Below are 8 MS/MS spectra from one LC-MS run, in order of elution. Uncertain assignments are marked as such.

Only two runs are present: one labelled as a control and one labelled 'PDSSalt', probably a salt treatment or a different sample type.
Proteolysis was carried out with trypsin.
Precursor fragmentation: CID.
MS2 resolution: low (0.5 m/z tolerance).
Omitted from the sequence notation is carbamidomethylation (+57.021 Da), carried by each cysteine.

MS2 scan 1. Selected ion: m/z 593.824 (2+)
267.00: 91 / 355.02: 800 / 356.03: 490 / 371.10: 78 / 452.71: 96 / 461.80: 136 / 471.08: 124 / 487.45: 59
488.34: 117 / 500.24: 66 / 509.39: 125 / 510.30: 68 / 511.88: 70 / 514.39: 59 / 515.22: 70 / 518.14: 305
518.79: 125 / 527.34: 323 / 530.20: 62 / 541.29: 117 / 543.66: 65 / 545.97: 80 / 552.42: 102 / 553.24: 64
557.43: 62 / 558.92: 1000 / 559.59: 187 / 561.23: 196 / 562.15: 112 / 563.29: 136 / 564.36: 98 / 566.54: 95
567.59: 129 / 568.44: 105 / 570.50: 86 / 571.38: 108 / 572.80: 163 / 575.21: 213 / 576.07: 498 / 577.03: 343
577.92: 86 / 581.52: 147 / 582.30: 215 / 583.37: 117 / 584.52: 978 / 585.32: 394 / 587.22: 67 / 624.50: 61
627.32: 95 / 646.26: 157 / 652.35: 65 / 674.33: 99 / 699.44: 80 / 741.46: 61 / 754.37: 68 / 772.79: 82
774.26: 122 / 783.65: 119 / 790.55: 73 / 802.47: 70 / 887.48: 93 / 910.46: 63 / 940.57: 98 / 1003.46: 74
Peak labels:
558.92 → y5
584.52 → precursor-H2O 2+
646.26 → y6
471.08 → y4-NH3
774.26 → y7
488.34 → y4
541.29 → b5
887.48 → y8
699.44 → b7
Peptide candidates:
1. GLELQSAAELR: toss-up
Neutral mass: 1185.633 Da

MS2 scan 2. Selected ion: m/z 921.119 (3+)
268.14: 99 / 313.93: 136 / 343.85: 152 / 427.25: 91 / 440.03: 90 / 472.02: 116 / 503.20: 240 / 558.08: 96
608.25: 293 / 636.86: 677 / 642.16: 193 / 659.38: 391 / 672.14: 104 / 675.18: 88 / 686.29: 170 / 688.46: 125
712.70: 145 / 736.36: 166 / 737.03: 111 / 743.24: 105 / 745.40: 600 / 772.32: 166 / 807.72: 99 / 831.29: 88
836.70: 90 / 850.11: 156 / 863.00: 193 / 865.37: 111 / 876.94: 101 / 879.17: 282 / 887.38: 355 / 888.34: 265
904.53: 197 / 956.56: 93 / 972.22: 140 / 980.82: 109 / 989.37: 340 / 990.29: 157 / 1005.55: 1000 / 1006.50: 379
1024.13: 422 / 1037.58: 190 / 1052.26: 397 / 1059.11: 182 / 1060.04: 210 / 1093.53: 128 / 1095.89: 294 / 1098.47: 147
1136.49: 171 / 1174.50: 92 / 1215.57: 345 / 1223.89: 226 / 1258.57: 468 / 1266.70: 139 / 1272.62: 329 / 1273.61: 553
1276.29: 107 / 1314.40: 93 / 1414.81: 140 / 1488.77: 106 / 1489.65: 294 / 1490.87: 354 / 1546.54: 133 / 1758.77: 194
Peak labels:
1005.55 → y9
636.86 → y12 2+
745.40 → b14 2+
1258.57 → b24 2+
1052.26 → y20 2+
659.38 → b6
1006.50 → y9 iso1
887.38 → y17 2+
1215.57 → y11
989.37 → b9
1272.62 → y12
1489.65 → b14
608.25 → y11 2+
879.17 → b17 2+
503.20 → y9 2+
1223.89 → y23 2+
1037.58 → b20 2+
686.29 → y13 2+
736.36 → b14-H2O 2+
990.29 → b9 iso1
972.22 → y19 2+
1546.54 → b15
688.46 → y6
743.24 → y14 2+
807.72 → y15 2+
836.70 → y16 2+
Peptide candidates:
1. MALDDLCGLTGENVGPLPGYLEEAVK: very likely
Elemental formula: C120H193N29O41S2
Theoretical neutral mass: 2760.3350 Da
Bonds covered: 13 of 25
Neutral mass: 2760.335 Da

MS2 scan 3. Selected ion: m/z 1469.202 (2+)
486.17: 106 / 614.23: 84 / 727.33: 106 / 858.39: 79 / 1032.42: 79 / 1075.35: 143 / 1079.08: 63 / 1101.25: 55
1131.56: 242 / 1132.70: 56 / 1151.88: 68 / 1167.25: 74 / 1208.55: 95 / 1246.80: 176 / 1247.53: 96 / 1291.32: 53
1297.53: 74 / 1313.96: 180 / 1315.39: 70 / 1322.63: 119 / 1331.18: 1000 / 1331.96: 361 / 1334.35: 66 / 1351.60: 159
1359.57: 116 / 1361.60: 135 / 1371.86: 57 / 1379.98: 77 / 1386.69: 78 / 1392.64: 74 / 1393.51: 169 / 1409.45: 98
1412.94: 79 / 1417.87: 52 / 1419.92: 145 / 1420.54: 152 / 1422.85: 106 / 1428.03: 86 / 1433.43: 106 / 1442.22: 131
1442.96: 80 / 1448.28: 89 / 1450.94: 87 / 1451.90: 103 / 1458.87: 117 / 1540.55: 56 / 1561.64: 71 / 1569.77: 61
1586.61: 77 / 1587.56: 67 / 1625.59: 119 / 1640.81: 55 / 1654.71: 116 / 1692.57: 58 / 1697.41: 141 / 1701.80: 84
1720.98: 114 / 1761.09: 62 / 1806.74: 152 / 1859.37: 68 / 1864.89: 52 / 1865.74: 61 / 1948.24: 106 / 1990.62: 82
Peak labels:
1331.18 → y24 2+
1131.56 → y11
1246.80 → y12
1351.60 → b11
1806.74 → b15
1458.87 → y14
1359.57 → y13
486.17 → y4
727.33 → y7
1208.55 → a10
614.23 → y6
1701.80 → y16
858.39 → y8
1586.61 → y15
1561.64 → b13-NH3
1587.56 → y15 iso1
1334.35 → b11-NH3
1569.77 → y15-NH3
1865.74 → y17 iso1
1132.70 → y11 iso1
1864.89 → y17
Peptide candidates:
1. YIPSNTFSYYDQVLDTTAMLGAVPDR: very likely
Elemental formula: C132H197N31O43S
Theoretical neutral mass: 2936.3902 Da
Bonds covered: 12 of 25
Neutral mass: 2936.389 Da

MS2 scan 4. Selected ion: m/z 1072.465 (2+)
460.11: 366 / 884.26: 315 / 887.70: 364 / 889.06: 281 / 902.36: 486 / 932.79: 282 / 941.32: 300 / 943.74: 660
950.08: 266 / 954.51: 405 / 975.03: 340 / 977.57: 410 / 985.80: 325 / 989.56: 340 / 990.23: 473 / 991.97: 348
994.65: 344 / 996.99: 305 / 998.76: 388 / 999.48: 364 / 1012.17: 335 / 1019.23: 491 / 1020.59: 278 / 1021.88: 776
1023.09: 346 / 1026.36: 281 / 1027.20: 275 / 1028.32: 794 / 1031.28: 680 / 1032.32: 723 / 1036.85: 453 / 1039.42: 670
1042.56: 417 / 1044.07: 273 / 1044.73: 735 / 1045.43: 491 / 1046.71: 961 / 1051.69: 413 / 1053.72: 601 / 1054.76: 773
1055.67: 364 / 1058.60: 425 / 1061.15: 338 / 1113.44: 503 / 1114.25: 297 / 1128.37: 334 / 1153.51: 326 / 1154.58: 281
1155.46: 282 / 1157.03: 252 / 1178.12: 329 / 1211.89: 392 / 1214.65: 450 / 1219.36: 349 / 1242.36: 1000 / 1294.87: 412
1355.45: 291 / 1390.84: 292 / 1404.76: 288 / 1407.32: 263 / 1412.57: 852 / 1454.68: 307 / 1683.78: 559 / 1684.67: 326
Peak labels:
1242.36 → y10
1412.57 → y12
1113.44 → y9
902.36 → b9
460.11 → y4
1114.25 → y9 iso1
1355.45 → y11
Peptide candidates:
1. SGLIDDMGIEDMM(ox)MEALEK: toss-up
2. SGLIDDMGIEDM(ox)MMEALEK: long shot
3. SGLIDDMGIEDMMM(ox)EALEK: long shot
Localization is not certain.
Neutral mass: 2142.915 Da

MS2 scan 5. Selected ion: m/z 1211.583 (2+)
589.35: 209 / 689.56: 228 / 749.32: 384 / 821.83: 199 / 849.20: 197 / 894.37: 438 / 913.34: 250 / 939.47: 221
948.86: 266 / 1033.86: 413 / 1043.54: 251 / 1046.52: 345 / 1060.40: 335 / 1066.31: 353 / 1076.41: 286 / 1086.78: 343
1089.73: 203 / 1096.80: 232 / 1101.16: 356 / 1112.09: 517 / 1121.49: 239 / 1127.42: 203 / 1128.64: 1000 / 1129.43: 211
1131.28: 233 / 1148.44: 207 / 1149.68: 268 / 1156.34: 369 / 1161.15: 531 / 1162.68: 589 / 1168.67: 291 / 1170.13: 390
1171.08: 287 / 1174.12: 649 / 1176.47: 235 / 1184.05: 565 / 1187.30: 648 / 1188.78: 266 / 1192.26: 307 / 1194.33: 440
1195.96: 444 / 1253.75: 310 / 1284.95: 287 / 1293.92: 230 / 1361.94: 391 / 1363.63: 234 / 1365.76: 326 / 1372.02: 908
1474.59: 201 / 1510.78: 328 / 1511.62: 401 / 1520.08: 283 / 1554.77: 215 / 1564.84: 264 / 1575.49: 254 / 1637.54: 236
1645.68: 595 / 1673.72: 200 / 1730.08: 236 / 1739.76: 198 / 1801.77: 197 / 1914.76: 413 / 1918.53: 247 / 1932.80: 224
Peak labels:
894.37 → b9-H2O
749.32 → y6
1510.78 → y13
1076.41 → y9
1043.54 → b10
1932.80 → b18
1673.72 → b16
1801.77 → b17
Peptide candidates:
1. GVDLDALLDMSTDDLVQMFPAR: very likely
Elemental formula: C104H168N26O36S2
Theoretical neutral mass: 2421.1556 Da
Bonds covered: 6 of 21
Neutral mass: 2421.151 Da

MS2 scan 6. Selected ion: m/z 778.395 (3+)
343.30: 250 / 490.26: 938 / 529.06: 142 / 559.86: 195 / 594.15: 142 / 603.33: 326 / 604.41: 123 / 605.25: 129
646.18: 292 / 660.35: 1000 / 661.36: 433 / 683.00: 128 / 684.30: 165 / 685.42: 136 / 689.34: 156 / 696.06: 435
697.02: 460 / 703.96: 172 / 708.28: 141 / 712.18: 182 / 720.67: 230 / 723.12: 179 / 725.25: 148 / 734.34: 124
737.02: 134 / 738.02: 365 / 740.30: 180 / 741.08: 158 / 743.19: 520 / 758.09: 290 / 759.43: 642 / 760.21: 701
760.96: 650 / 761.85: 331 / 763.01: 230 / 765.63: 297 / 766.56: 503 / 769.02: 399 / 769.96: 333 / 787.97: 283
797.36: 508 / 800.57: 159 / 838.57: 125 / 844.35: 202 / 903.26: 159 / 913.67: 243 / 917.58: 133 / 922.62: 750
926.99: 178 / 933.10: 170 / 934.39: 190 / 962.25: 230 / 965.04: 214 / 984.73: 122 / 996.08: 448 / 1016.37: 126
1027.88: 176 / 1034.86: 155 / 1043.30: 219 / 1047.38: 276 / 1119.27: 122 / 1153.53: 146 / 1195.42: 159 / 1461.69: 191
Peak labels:
660.35 → y6
490.26 → y4
922.62 → b18 2+
759.43 → y7
797.36 → b8
996.08 → b19 2+
661.36 → y6 iso1
769.02 → y14 2+
603.33 → y5
646.18 → y12 2+
787.97 → b15 2+
343.30 → y3
913.67 → b18-H2O 2+
1461.69 → b14
684.30 → b7
917.58 → y17 2+
604.41 → y5 iso1
Peptide candidates:
1. GVDLDALLDMSSEDLVGLFPAR: very likely
Elemental formula: C102H165N25O35S
Theoretical neutral mass: 2332.1621 Da
Bonds covered: 10 of 21
Neutral mass: 2332.163 Da

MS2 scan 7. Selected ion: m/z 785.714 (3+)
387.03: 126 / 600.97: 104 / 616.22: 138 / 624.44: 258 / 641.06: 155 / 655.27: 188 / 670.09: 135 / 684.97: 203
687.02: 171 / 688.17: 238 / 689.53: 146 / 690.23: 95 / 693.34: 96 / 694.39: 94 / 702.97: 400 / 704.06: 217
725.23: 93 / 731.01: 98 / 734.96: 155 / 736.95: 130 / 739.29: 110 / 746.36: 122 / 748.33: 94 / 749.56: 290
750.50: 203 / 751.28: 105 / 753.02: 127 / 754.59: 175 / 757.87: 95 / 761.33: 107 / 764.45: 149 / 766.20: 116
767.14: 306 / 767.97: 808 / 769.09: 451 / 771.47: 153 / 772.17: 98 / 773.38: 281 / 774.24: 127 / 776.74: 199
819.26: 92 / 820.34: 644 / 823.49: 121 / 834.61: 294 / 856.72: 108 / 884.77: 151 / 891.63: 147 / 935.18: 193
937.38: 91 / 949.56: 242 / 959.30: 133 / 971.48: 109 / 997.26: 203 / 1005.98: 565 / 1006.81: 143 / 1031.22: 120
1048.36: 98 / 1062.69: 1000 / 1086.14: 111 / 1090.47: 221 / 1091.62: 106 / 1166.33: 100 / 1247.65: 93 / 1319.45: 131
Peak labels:
1062.69 → b20 2+
1005.98 → b19 2+
834.61 → b16 2+
773.38 → b7-NH3
949.56 → b18 2+
1090.47 → y10
774.24 → b7-NH3 iso1
971.48 → y18 2+
1091.62 → y10 iso1
1166.33 → b11
1048.36 → b10-NH3
937.38 → b8
Peptide candidates:
1. NALDFNDFGATVMDGVTELLGR: very likely
Elemental formula: C102H159N27O35S
Theoretical neutral mass: 2354.1213 Da
Bonds covered: 8 of 21
Neutral mass: 2354.120 Da

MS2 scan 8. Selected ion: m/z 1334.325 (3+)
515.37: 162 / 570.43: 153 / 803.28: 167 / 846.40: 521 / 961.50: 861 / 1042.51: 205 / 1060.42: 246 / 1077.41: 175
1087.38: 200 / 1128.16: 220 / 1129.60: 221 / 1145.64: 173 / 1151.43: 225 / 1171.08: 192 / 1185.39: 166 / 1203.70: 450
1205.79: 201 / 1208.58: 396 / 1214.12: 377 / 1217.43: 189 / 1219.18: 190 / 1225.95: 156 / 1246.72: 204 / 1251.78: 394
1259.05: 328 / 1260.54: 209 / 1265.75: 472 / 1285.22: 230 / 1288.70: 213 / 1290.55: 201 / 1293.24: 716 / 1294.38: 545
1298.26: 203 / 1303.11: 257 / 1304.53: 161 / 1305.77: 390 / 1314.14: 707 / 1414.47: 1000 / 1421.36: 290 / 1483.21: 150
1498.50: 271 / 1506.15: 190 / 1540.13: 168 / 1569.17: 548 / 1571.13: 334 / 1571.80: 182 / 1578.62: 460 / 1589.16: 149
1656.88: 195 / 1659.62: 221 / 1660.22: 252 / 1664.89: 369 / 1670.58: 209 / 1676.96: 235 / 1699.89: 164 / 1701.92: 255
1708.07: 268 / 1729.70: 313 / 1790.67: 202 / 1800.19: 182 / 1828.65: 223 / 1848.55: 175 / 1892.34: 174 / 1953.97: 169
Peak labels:
961.50 → y9
1314.14 → b27 2+
1569.17 → b32-H2O 2+
846.40 → y8
1578.62 → b32 2+
1203.70 → b11
1208.58 → y24 2+
1498.50 → b15-NH3
1701.92 → y35-H2O 2+
1060.42 → y10
1151.43 → y23 2+
1828.65 → b18 or b37 2+
1260.54 → y12
1670.58 → b34 2+
1087.38 → y22 2+
1800.19 → b36 2+
1185.39 → b11-H2O
1699.89 → b17
515.37 → y5
1304.53 → b27-H2O 2+
Peptide candidates:
1. YDTNSAESSTFAAGIALEALAGVVSLSDAEVDPSM(ox)IGVVK: toss-up
Neutral mass: 3999.953 Da